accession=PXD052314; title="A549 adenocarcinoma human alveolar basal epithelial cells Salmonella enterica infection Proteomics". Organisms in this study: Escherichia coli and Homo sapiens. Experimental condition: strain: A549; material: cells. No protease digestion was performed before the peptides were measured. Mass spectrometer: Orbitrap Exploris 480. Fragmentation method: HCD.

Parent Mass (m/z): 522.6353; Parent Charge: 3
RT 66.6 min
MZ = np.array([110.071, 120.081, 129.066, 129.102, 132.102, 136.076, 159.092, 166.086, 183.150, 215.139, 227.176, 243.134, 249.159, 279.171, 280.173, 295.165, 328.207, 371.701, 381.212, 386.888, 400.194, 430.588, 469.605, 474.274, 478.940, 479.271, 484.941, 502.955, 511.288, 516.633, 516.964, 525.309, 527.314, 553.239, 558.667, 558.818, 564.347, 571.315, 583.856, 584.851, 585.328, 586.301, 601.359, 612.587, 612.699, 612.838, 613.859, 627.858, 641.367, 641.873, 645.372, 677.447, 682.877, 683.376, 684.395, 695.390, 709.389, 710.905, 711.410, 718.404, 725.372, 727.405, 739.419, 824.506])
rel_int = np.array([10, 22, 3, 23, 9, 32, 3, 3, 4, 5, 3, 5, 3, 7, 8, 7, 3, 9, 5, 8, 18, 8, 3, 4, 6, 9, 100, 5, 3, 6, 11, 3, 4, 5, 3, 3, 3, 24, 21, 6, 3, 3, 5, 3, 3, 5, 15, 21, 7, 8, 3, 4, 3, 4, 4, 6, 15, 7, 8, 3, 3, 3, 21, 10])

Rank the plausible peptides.
AGRDVSRFLRLYL
How sure: 0.99

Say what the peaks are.
132.102: y1 | 295.165: y2 | 564.347: y4 | 824.506: y6 | 583.856: y9++ | 641.367: y10++ | 129.066: b2 | 400.194: b4 | 371.701: b7++ | 710.905: y11-NH3++ | 739.419: y12-NH3++ | 725.372: b7-NH3 | 571.315: b10-NH3++ | 627.858: b11-NH3++ | 709.389: b12-NH3++ | 516.633: prec-H2O+++ | 516.964: prec-NH3+++ | 120.081: Imm-F | 136.076: Imm-Y | 641.873: y10++ 13C | 711.410: y11-NH3++ 13C

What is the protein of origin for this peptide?
Alpha-centractin (ACTR1A, P61163, Homo sapiens), residues 186 to 198.

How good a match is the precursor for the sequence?
The m/z calculates to 522.6352, so the error is +0.2 ppm.